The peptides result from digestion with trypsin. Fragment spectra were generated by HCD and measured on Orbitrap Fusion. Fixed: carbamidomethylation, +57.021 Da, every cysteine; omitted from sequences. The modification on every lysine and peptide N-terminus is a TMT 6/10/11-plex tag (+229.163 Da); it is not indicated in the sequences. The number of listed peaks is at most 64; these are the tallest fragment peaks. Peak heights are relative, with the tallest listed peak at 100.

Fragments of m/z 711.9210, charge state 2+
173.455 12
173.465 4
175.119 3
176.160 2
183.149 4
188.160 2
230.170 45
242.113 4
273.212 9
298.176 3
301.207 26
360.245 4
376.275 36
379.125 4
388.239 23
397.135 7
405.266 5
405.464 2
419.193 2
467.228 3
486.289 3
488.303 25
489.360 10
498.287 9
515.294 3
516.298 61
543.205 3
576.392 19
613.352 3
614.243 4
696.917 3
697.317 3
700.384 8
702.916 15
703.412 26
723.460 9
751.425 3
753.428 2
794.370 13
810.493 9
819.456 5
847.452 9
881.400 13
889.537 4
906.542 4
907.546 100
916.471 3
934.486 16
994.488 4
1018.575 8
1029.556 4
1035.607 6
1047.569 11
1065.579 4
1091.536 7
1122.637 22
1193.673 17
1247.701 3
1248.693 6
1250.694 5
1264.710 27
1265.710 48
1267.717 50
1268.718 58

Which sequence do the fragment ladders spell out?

Charge 2+ and m/z 711.9210 put the neutral mass of the precursor at 1421.827 Da.

y series, C-terminal end first, starting from the mass of water plus a proton (19.018):
y1 376.275: +357.257 = K(+229.16)
y2 489.360: +113.085 = L/I
y3 576.392: +87.032 = S
y4 723.460: +147.068 = F
y5 810.493: +87.033 = S
y6 907.546: +97.053 = P
y7 1035.607: +128.061 = Q
y8 1122.637: +87.030 = S
The gap from the last y ion to the whole peptide (MH+) is 300.20, which corresponds to A with the terminal +229.16

b ions: N-terminus first, starting mass one proton (1.007):
b1 301.207: +300.200 = A with the terminal +229.16
b2 388.239: +87.032 = S
b3 516.298: +128.059 = Q
b4 613.352: +97.054 = P
b5 700.384: +87.032 = S
b6 847.452: +147.068 = F
b7 934.486: +87.034 = S
b8 1047.569: +113.083 = L/I
Last b ion to whole peptide (MH+, less water): 357.26 = K(+229.16)

The peptide that matches is ASQPSFSIK, with a calculated mass of 1421.828 Da. Telling L from I takes more than these masses.

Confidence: 99%
Fragment matches: 907.55: y6; 516.30: b3; 230.17: tag ion; 376.28: y1; 301.21: b1; 703.41: precursor-NH3++; 488.30: a3; 388.24: b2; 1122.64: y8; 576.39: y3; 934.49: b7; 702.92: precursor-H2O++; 1047.57: b8; 489.36: y2; 847.45: b6; 723.46: y4; 273.21: a1; 498.29: b3-H2O; 810.49: y5; 700.38: b5; 1018.58: y7-NH3; 1035.61: y7; 819.46: a6; 1029.56: b8-H2O; 889.54: y6-H2O; 360.25: a2; 916.47: b7-H2O; 613.35: b4; 419.19: internal PSFS